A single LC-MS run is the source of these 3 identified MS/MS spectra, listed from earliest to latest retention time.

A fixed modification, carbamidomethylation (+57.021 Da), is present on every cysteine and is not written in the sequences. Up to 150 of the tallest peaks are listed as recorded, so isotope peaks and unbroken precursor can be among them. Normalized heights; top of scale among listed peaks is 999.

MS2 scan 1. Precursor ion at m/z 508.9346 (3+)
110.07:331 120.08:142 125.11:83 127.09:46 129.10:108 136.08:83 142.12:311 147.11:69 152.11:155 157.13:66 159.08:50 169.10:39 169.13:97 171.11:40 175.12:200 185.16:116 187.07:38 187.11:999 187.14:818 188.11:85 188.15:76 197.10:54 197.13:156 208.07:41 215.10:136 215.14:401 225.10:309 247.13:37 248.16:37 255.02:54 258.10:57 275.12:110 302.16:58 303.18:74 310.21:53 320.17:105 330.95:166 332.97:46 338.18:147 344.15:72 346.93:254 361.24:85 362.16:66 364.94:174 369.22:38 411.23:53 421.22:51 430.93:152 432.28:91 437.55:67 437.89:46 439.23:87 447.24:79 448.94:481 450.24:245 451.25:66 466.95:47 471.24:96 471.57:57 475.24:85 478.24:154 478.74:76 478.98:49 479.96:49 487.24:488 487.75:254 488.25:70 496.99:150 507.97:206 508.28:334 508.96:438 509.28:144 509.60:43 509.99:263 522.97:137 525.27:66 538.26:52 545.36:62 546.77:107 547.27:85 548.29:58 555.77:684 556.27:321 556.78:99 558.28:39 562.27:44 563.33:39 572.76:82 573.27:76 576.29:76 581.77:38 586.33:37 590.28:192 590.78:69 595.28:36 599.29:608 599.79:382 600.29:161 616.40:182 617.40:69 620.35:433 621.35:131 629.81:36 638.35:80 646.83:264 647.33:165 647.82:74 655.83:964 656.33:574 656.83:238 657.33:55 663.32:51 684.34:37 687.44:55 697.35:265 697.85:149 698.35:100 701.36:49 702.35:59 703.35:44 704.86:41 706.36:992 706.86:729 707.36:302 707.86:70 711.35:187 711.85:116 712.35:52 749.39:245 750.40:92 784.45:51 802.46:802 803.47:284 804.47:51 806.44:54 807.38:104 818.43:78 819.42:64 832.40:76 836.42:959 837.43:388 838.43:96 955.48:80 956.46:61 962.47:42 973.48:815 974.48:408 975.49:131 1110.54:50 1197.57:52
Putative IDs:
1. LTLSHHSEGLFQR | near certain, 99%
Peak identities: y1 +R (175.12); y2 +Q (303.18); y3 +F (450.24); y4 +L (563.33); y5 +G (620.35); y6 +E (749.39); y7 +S (836.42); y8 +H (973.48); y8(2+) (487.24); y9 +H (1110.54); y9(2+) (555.77); y10 +S (1197.57); y10(2+) (599.29); y11(2+) +L (655.83); y11(3+) (437.55); y12(2+) +T (706.36); y12(3+) (471.24); b2 +LT (215.14); b9 (962.47); y5-NH3(2+) (302.16); y8-H2O (955.48); y8-NH3 (956.46); y8-H2O(2+) (478.24); y9-H2O(2+) (546.77); y10-H2O(2+) (590.28); y11-H2O(2+) (646.83); y12-H2O(2+) (697.35); b2-H2O (197.13); b3-H2O (310.21); a2 (187.14); internal EG-CO (159.08); internal GL (171.11); internal EG (187.07); internal SH-CO (197.10); internal SH (225.10); internal HH-CO (247.13); internal HH (275.12); internal LSH-H2O (320.17); internal LSH (338.18); internal SHH-H2O (344.15); internal SHH (362.16); internal TLSH (439.23); internal LSHH (475.24); Imm-H (110.07); Imm-F (120.08); a2+i (188.15); y11(3+)+i (437.89); y3+i (451.25); y12(3+)+i (471.57); y8-H2O(2+)+i (478.74); y8(2+)+i (487.75); y8(2+)+2i (488.25); y9-H2O(2+)+i (547.27); y9(2+)+i (556.27); y9(2+)+2i (556.78); y10-H2O(2+)+i (590.78); y10(2+)+i (599.79); y10(2+)+2i (600.29); y5+i (621.35); y11-H2O(2+)+i (647.33); y11-H2O(2+)+2i (647.82); y11(2+)+i (656.33); y11(2+)+2i (656.83); y11(2+)+3i (657.33); y12-H2O(2+)+i (697.85); y12-H2O(2+)+2i (698.35); y12(2+)+i (706.86); y12(2+)+2i (707.36); y12(2+)+3i (707.86); y6+i (750.40); y7+i (837.43); y7+2i (838.43); y8+i (974.48); y8+2i (975.49)

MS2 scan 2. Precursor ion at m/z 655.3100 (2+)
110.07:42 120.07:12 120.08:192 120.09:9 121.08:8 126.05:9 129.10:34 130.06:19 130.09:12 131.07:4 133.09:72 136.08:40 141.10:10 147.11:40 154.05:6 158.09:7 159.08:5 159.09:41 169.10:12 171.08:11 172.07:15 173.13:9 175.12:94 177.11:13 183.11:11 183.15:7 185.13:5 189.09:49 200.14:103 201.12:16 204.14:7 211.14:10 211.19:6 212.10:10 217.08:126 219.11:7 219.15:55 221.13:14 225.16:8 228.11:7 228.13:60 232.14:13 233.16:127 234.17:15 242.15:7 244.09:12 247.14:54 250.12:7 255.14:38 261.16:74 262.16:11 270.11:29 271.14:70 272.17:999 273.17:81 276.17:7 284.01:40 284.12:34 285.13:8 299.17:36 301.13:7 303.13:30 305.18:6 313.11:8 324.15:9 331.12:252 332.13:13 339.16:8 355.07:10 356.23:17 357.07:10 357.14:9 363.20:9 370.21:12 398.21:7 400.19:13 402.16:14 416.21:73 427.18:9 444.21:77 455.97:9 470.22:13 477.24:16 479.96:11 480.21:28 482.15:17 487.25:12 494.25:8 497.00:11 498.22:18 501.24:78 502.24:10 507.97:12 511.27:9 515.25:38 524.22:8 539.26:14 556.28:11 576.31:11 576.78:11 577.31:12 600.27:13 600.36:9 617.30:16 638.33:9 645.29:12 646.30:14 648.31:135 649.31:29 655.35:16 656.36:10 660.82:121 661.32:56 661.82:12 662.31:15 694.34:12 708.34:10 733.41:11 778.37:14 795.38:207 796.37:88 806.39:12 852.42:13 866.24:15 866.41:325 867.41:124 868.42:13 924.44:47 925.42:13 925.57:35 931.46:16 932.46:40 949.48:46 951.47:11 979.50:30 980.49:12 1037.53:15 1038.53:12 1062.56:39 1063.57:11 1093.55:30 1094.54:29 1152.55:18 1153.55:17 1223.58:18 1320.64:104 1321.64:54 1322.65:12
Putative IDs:
1. SENIAFFGGDPR | near certain, 99%
Peak identities: y1 +R (175.12); y2 +P (272.17); y5 +GGD (501.24); y6 +F (648.31); y7 +F (795.38); y9 +IA (979.50); y10 +N (1093.55); b2 +SE (217.08); b3 +N (331.12); b4 +I (444.21); b5 +A (515.25); b6 +F (662.31); b8 +FG (866.41); y1-NH3 (158.09); y2-NH3 (255.14); b3-H2O (313.11); b4-NH3 (427.18); b5-NH3 (498.22); b6-NH3 (645.29); a2 (189.09); a3 (303.13); a4 (416.21); a5 (487.25); parent-H2O(2+) (646.30); internal IA (185.13); internal NI-CO (200.14); internal AF (219.11); internal NI (228.13); internal EN (244.09); internal GDP (270.11); internal NIA (299.17); Imm-F (120.08); Imm-F+i (121.08); y2+i (273.17); b3+i (332.13); y6+i (649.31); y7+i (796.37); b8+i (867.41); b8+2i (868.42)

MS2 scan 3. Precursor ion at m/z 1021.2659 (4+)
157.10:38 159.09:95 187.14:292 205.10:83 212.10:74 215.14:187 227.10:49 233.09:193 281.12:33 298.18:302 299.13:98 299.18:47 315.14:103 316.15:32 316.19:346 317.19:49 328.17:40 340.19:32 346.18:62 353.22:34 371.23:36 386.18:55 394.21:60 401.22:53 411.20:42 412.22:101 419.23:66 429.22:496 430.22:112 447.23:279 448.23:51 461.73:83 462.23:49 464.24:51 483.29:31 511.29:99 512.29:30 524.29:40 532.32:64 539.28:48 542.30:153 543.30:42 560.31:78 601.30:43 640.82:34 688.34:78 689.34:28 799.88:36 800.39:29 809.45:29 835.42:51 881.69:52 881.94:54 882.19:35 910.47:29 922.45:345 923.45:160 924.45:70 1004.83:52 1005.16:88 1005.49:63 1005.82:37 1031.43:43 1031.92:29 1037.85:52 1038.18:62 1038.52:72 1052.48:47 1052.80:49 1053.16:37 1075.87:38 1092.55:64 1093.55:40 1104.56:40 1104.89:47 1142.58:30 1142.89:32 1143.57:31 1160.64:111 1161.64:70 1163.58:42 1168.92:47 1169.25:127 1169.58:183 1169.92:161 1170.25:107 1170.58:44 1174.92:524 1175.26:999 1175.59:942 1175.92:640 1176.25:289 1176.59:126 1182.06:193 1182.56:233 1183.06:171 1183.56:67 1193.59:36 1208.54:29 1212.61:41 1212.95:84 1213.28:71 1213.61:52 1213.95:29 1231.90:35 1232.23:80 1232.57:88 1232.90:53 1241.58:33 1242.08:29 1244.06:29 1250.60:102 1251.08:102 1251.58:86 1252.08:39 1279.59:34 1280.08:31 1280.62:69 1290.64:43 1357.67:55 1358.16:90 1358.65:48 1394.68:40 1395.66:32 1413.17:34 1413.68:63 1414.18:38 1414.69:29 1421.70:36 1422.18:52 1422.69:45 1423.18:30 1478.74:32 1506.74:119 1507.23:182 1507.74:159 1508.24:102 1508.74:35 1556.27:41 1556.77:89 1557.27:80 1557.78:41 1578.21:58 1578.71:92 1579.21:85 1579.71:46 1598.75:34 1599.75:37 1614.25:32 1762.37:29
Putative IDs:
1. TITMIPNSLVGLQTLHPYNTFAAGFNSTGLPHSHSTTR | near certain, 99%
Peak identities: y4 (464.24); y5 +H (601.30); y6 +S (688.34); y8 +PH (922.45); y8(2+) (461.73); y10 +GL (1092.55); y11 +T (1193.59); y12 +S (1280.62); y12(2+) (640.82); y13 +N (1394.68); y15 +GF (1598.75); y15(2+) (799.88); y22(2+) (1182.06); y23(2+) +H (1250.60); y25(2+) +TL (1357.67); y26(2+) +Q (1421.70); y28(2+) +GL (1506.74); y28(3+) (1004.83); y29(2+) +V (1556.27); y29(3+) (1037.85); y31(3+) +SL (1104.56); y32(3+) +N (1142.58); y33(3+) +P (1174.92); y34(3+) +I (1212.61); b2 +TI (215.14); b3 +T (316.19); b4 +M (447.23); b5 +I (560.31); y23-H2O(2+) (1241.58); y26-NH3(2+) (1413.17); b3-H2O (298.18); b4-H2O (429.22); b5-H2O (542.30); a2 (187.14); a4 (419.23); a5 (532.32); internal VG (157.10); internal TM-CO (205.10); internal PN (212.10); internal TM (233.09); internal PNS-H2O (281.12); internal PNS (299.13); internal ITM-H2O (328.17); internal ITM (346.18); internal IPNS (412.22); internal PNSLV (511.29); b3-H2O+i (299.18); b3+i (317.19); b4-H2O+i (430.22); b4+i (448.23); y8(2+)+i (462.23); internal PNSLV+i (512.29); b5-H2O+i (543.30); y6+i (689.34); y15(2+)+i (800.39); y8+i (923.45); y8+2i (924.45); y28(3+)+i (1005.16); y28(3+)+2i (1005.49); y28(3+)+3i (1005.82); y29(3+)+i (1038.18); y29(3+)+2i (1038.52); y10+i (1093.55); y31(3+)+i (1104.89); y33(3+)+i (1175.26); y33(3+)+2i (1175.59); y33(3+)+3i (1175.92); y22(2+)+i (1182.56); y22(2+)+2i (1183.06); y22(2+)+3i (1183.56); y34(3+)+i (1212.95); y34(3+)+2i (1213.28); y34(3+)+3i (1213.61); y23-H2O(2+)+i (1242.08); y26-NH3(2+)+i (1413.68); y26-NH3(2+)+2i (1414.18); y26-NH3(2+)+3i (1414.69); y28(2+)+i (1507.23); y28(2+)+2i (1507.74); y28(2+)+3i (1508.24); y29(2+)+i (1556.77); y29(2+)+2i (1557.27); y29(2+)+3i (1557.78); y15+i (1599.75)

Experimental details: The sample originates from Homo sapiens. Fragmentation technique: HCD.